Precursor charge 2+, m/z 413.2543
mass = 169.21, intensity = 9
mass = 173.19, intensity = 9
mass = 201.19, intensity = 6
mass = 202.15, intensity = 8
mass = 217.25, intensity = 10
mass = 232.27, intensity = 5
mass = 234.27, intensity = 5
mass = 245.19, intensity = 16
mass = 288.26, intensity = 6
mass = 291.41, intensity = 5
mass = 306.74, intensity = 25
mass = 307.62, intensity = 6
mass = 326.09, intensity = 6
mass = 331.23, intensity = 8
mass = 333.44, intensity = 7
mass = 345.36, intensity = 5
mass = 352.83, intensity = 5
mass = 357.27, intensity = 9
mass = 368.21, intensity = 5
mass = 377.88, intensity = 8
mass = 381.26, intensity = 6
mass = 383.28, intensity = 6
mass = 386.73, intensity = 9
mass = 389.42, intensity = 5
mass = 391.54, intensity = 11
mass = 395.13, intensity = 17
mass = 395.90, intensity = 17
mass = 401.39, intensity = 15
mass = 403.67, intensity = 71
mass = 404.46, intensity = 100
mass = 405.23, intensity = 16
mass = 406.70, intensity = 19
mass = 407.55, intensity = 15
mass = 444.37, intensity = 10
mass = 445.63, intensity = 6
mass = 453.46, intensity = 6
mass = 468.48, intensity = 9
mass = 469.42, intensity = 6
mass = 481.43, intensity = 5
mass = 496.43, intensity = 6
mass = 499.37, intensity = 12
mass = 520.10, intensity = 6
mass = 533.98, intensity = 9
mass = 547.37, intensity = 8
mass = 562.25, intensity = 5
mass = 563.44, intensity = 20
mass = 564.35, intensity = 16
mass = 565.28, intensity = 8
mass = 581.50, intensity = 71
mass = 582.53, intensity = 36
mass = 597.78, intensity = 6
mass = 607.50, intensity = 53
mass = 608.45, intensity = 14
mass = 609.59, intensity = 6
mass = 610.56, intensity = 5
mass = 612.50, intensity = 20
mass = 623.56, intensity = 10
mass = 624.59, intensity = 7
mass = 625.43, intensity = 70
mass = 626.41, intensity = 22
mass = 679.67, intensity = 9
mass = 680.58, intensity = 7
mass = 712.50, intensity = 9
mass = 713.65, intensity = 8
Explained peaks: y3 +IAK at 331.23, y4 +H at 468.48, y5 +I at 581.50, y6 +M at 712.50, b2 +LM at 245.19, y2-NH3 at 201.19, a2 at 217.25, prec-H2O++ at 404.46, y5 iso1 at 582.53
Best hit: LMIHIAK
Estimated confidence: confident
Also possible: -
PTMs: none; Molecular formula: C38H68N10O8S; Theoretical neutral mass: 824.4942 Da; Mass error: -0.2 ppm; Matched intensity: 28%; Cleavages seen: 4 of 6; Order not fixed by the main ion series: I5-K7

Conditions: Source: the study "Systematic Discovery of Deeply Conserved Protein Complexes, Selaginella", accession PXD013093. organism=Selaginella moellendorffii. Digestion was done with trypsin. MS/MS acquired on Orbitrap Fusion Lumos. MS2 resolution: low (0.5 m/z tolerance).